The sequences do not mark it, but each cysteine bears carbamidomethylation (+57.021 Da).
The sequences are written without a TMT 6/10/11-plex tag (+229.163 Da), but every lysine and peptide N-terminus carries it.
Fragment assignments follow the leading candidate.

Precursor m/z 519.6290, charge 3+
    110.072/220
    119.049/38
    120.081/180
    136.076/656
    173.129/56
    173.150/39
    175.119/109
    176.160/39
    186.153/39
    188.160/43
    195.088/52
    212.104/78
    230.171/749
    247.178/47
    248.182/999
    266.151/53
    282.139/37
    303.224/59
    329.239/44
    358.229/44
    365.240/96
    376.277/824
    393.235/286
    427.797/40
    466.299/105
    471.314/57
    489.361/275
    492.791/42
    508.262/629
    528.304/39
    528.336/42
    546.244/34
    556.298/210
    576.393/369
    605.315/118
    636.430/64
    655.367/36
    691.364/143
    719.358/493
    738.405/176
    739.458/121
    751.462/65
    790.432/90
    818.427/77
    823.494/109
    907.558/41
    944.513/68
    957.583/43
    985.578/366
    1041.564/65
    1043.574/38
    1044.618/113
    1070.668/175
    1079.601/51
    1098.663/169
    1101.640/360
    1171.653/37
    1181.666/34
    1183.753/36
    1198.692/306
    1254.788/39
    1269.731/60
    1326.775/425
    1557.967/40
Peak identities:
376.28 y1
230.17 intact tag
136.08 Imm-Y
508.26 b2
719.36 b4
576.39 y3
393.24 b1
489.36 y2
691.36 a4
739.46 y4
605.32 b3
365.24 a1
790.43 a5
818.43 b5
Best hit: YDPNVYSIK - confident
Modifications: only the fixed ones | Calculated mass: 1555.8652 Da | Mass error: -0.0 ppm | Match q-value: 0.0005 | Species: Homo sapiens | Stretches of unproven order: none

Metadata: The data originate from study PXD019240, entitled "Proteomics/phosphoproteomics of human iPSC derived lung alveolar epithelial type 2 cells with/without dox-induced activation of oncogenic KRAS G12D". The origin of the sample is Homo sapiens. Recorded for this sample: strain: iPSC line with NKX2-1 GFP and SFTPC tdTomato reporters; material: iPSC-derived alveolar epithelial type 2 cells; genotype: doxycycline-inducible KRAS G12D in AAVS1; extract: whole proteome; tmt mix: doxycycline vs vehicle. The peptides result from digestion with trypsin. The measurements were made on Q Exactive HF-X. The peak lists were processed by MaxQuant, which moves fragments of known charge to their 1+ m/z.